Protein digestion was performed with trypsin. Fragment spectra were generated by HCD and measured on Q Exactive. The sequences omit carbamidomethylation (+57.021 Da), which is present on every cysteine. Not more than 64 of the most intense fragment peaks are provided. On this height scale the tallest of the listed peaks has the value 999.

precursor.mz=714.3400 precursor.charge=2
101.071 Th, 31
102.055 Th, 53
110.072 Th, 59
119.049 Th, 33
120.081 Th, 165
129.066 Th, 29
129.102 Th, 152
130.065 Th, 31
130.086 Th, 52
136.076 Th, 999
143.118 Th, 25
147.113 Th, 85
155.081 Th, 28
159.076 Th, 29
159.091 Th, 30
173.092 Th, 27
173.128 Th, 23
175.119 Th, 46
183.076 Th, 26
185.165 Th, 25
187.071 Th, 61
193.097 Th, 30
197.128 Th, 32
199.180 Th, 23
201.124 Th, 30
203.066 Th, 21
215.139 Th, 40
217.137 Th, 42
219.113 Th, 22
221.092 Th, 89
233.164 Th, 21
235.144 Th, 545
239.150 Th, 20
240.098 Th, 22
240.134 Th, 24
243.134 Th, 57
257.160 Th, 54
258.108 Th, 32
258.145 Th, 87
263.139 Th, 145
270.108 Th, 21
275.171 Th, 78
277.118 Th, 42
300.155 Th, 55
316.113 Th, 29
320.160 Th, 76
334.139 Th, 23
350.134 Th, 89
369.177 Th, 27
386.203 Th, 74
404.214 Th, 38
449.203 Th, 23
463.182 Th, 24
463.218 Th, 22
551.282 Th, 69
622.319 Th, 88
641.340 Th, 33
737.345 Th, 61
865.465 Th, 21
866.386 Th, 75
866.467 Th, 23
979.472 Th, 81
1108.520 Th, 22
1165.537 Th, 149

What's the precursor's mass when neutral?
Using (m/z − 1.00728) × 2, the mass is 1426.665 Da.

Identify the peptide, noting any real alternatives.
VYGELEDAFEQK (near certain)

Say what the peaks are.
101.071 = imm(Q); 102.055 = imm(E); 120.081 = imm(F); 129.102 = y1-H2O; 130.086 = y1-NH3; 136.076 = imm(Y); 147.113 = y1; 159.076 = internal GE-CO; 187.071 = internal GE; 193.097 = internal YG-CO; 215.139 = internal EL-CO; 219.113 = internal AF; 221.092 = internal YG; 235.144 = a2; 240.098 = internal EQ-H2O; 243.134 = internal EL; 257.160 = y2-H2O; 258.108 = internal EQ; 258.145 = y2-NH3; 263.139 = b2; 275.171 = y2; 277.118 = internal FE; 300.155 = internal GEL; 316.113 = internal EDA; 320.160 = b3; 334.139 = internal DAF; 350.134 = internal YGE; 369.177 = y6++; 386.203 = y3-H2O; 404.214 = y3; 449.203 = b4; 463.182 = internal EDAF; 463.218 = internal YGEL; 551.282 = y4; 622.319 = y5; 737.345 = y6; 866.386 = y7; 979.472 = y8; 1108.520 = y9; 1165.537 = y10

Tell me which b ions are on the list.
b2, b3 and b4.

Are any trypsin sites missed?
It has none.

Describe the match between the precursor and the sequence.
Error in ppm: +2.7 (calculated m/z 714.3381).

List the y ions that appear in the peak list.
y1, y2, y3, y4, y5, y6, y7, y8, y9 and y10.